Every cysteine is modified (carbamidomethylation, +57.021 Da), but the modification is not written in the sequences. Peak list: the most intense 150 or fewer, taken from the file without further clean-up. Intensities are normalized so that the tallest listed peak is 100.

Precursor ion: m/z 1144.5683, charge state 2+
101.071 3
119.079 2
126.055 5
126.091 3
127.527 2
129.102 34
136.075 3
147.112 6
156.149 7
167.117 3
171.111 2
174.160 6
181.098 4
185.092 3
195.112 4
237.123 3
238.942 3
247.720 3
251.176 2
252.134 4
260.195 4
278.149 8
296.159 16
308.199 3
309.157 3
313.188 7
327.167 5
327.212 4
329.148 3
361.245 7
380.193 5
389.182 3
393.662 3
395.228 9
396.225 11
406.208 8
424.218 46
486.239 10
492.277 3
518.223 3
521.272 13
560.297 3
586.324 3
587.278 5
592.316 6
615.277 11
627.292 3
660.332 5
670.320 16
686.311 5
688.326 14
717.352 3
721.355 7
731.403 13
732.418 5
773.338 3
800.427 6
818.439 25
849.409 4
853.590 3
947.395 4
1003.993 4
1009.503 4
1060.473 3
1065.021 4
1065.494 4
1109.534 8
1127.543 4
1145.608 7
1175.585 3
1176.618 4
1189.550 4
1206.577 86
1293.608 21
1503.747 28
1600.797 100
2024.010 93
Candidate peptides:
1. YTPPTQPPISPPYQEACTLK [99%]
PTMs: only the fixed ones; Molecular formula: C104H158N24O32S; Theoretical neutral mass: 2287.1195 Da; Mass error: +1.1 ppm; Intensity explained: 74%; Bond coverage: 13 of 19; Precursor neutral mass: 2287.122 Da
Identified fragments:
147.112  y1
260.195  y2
361.245  y3
521.272  y4
592.316  y5
721.355  y6
849.409  y7
1109.534  y9
1206.577  y10
1293.608  y11
1503.747  y13
1600.797  y14
2024.010  y18
688.326  b6
129.102  y1-H2O
1189.550  y10-NH3
1003.993  y18-NH3 2+
670.320  b6-H2O
237.123  a2
660.332  a6
167.117  internal-PP-CO
185.092  internal-SP
195.112  internal-PP
278.149  internal-TPP-H2O
296.159  internal-TPP
309.157  internal-PTQ-H2O
327.167  internal-PTQ
389.182  internal-PYQ
395.228  internal-PPIS
424.218  internal-PPTQ
492.277  internal-PPISP
518.223  internal-PYQE
615.277  internal-PPYQE
686.311  internal-PPYQEA
101.071  imm Q
136.075  imm Y

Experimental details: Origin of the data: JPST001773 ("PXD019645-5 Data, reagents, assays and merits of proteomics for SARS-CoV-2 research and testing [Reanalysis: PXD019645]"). Deep-scale proteomes of cell line models used in SARS-CoV-2 research (Calu-3, Caco-2, ACE2-transfected A549, Vero E6) and proteome changes upon viral infection of Vero E6 cells, reanalysed here. Cleaved with trypsin. Source instrument: Orbitrap Fusion Lumos.